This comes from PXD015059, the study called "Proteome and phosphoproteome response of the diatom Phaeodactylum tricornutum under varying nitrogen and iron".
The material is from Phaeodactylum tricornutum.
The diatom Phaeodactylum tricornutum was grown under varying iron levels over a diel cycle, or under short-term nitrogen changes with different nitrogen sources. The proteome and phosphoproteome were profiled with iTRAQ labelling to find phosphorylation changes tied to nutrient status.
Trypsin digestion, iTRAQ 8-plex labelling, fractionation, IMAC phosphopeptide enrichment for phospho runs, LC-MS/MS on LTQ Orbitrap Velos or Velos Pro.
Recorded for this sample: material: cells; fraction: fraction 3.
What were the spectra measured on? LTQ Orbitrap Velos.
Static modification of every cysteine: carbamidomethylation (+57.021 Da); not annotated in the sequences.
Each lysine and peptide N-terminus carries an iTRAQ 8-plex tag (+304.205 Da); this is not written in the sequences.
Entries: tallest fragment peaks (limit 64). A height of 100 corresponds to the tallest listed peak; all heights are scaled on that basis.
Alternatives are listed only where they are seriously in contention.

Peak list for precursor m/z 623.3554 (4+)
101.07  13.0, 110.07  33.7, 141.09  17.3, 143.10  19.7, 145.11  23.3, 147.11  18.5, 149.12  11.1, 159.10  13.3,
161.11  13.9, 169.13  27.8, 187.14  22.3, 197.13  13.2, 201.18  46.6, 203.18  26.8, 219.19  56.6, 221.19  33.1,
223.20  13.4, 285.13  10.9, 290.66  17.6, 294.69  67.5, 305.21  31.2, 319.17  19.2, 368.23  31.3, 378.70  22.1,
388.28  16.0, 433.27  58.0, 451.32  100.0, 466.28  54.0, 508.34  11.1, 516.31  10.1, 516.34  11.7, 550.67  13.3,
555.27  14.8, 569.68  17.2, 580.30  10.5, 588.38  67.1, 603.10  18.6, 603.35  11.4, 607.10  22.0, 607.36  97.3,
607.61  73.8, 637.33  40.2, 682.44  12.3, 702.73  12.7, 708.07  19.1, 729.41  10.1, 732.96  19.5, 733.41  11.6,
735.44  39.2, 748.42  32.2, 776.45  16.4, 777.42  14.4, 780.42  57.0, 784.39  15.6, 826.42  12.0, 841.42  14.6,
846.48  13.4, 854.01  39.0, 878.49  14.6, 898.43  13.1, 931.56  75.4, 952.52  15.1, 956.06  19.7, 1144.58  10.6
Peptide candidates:
1. QM(+15.99)GFGGQTKPVFHK - 0.99
Modifications: oxidation on M2; Precursor error: -2.3 ppm; Explained intensity: 64%; Backbone bonds with an ion: 12 of 13; Measured neutral mass: 2489.392 Da
Identified fragments:
immonium Q: 101.07
immonium H: 110.07
int PV-CO: 169.13
int PV: 197.13
int FH: 285.13
y2 2+: 294.69
intact tag: 305.21
y3 2+: 368.23
b1: 433.27
y1: 451.32
y5 2+: 466.28
b2-CH4SO: 516.31
y9 3+: 550.67
y10 3+: 569.68
b2: 580.30
y2: 588.38
precursor-CH4SO 4+: 607.36
precursor-CH4SO 4+ iso1: 607.61
b3: 637.33
y6 2+: 682.44
y7 2+: 732.96
y3: 735.44
b5-CH4SO: 777.42
b9 2+: 780.42
b4: 784.39
b5: 841.42
y10 2+: 854.01
b11 2+: 878.49
b6: 898.43
y5: 931.56
y12 2+: 956.06